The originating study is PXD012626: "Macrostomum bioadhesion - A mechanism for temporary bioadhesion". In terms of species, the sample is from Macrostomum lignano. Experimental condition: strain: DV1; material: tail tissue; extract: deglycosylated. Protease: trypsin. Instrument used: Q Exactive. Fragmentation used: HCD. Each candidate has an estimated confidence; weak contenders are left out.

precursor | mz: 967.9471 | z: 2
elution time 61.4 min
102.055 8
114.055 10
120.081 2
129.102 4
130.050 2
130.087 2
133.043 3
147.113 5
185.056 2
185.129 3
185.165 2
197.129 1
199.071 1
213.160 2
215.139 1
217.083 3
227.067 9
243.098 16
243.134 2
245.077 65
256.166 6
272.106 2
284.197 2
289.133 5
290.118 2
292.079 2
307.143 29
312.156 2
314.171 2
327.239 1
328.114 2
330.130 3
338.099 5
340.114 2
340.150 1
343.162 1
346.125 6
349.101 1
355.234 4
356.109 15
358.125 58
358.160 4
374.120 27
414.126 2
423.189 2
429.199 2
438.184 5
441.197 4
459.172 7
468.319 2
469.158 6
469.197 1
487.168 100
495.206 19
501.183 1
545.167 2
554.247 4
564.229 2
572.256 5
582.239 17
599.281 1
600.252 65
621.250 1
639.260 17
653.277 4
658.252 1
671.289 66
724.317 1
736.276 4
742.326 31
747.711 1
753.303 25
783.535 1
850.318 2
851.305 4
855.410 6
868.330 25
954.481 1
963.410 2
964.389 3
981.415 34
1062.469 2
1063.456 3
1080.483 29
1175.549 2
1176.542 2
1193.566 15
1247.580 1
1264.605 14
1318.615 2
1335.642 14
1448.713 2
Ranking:
#1 [Acetyl]-AEDEIAALVIDNGSGMC[Carbamidomethyl]K	99%
Modified residues: acetylation on the N-terminus and carbamidomethylation on C17
Mass error: +1.8 ppm
Share of listed intensity explained: 95%
Bond coverage: 17 of 17
Order taken from the database: none
Fragment annotation: {"487.168": "b4", "671.289": "b6", "245.077": "internal ED", "600.252": "b5", "358.125": "b3", "981.415": "y9", "742.326": "b7", "1080.483": "y10", "307.143": "y2", "374.120": "internal EDE", "868.330": "y8", "753.303": "y7", "495.206": "y4", "639.260": "y6", "582.239": "y5", "243.098": "b2", "1193.566": "y11", "356.109": "internal EDE-H2O", "1335.642": "y13", "1264.605": "y12", "114.055": "b1", "227.067": "internal ED-H2O", "102.055": "E immonium", "459.172": "a4", "469.158": "b4-H2O", "855.410": "b8", "256.166": "internal IAA", "438.184": "y3", "289.133": "y2-H2O", "147.113": "y1", "572.256": "a5", "851.305": "y8-NH3", "736.276": "y7-NH3", "358.160": "internal DEI", "653.277": "b6-H2O", "129.102": "y1-H2O", "355.234": "internal AALV", "1063.456": "y10-NH3", "133.043": "C(cam) immonium", "185.129": "internal IA", "964.389": "y9-NH3", "330.130": "a3", "217.083": "internal ED-CO", "429.199": "internal DEIA", "130.087": "y1-NH3", "290.118": "y2-NH3", "963.410": "y9-H2O", "1062.469": "y10-H2O", "185.165": "internal LV-CO", "850.318": "y8-H2O", "1176.542": "y11-NH3", "243.134": "internal EI", "292.079": "internal MC[Carbamidomethyl]", "213.160": "internal LV", "564.229": "y5-H2O", "340.114": "b3-H2O", "1448.713": "y14", "1175.549": "y11-H2O", "314.171": "internal EIA", "284.197": "internal ALV", "1318.615": "y13-NH3", "343.162": "internal IDN", "1247.580": "y12-NH3", "215.139": "internal EI-CO", "954.481": "b9", "621.250": "y6-H2O", "349.101": "internal GMC[Carbamidomethyl]", "340.150": "internal DEI-H2O", "724.317": "b7-H2O"}